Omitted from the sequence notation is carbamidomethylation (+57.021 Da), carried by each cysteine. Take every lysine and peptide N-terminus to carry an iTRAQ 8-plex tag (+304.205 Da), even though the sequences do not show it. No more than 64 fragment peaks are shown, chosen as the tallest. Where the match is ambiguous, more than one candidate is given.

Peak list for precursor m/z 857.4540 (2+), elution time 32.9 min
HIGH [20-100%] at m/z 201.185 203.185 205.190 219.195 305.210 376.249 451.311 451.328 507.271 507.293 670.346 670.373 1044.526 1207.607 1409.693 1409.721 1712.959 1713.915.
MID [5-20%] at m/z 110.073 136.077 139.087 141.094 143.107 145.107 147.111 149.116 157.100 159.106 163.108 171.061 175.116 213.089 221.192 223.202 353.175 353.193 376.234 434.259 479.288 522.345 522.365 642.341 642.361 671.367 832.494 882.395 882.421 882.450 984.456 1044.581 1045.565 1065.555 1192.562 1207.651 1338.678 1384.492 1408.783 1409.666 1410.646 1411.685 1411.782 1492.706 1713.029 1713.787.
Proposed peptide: AMYPDYFAK (99%)
Modifications: only the fixed ones; Backbone bonds with an ion: 6 of 8; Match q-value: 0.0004; Protein: NADH dehydrogenase [ubiquinone] 1 beta subcomplex subunit 9 (NDUFB9, A0ABI7YNV7); Position in protein: 113-121; Measured neutral mass: 1712.893 Da
Peak annotations:
451.311 y1
522.365 y2
832.494 y4
1044.581 y6
1207.651 y7
1338.678 y8
376.249 b1
507.293 b2
670.346 b3
882.421 b5
1192.562 b7
479.288 a2
642.361 a3
1713.915 precursor
136.077 imm. Y

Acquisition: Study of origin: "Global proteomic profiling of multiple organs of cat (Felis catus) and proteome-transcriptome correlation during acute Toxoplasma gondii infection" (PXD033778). The origin of the sample is Felis catus. The sample: time: 7 days post-infection. Digested with trypsin. What were the spectra measured on? TripleTOF 5600.